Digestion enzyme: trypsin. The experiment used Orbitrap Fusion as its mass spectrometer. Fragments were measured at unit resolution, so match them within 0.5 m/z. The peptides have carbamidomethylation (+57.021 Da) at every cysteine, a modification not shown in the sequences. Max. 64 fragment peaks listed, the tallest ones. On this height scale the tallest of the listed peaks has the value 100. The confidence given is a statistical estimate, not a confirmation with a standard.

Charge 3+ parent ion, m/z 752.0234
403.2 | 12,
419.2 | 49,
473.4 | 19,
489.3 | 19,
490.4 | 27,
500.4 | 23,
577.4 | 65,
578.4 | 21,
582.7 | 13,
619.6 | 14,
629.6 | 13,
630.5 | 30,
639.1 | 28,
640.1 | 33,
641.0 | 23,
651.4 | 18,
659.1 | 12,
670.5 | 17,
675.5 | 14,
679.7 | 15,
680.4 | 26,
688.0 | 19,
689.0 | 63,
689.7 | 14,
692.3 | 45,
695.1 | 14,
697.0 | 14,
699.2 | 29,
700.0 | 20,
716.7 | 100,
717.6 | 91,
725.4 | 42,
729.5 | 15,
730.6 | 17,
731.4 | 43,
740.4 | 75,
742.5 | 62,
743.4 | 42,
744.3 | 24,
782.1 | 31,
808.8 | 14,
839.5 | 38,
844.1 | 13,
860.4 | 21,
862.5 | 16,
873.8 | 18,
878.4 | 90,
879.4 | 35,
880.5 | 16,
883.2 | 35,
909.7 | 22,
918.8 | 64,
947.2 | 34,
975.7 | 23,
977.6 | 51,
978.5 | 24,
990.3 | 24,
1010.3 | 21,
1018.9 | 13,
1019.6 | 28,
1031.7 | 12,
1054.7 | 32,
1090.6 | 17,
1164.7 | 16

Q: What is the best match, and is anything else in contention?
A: EKDPSMSEIFIVEGDSAGGSAK
Match probability: 99%

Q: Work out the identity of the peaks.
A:
ion	m/z
y5	419.2
y11++	489.3
y6	490.4
y7	577.4
y7 13C	578.4
y13++	619.6
b11-H2O++	630.5
b12++	689.0
y8	692.3
y15++	740.4
b14++	782.1
b15++	839.5
y10-H2O	860.4
y10	878.4
y10 13C	879.4
b16++	883.2
b17++	918.8
b18++	947.2
b19++	975.7
y11	977.6
y11 13C	978.5
b21++	1054.7
y12	1090.6
b10	1164.7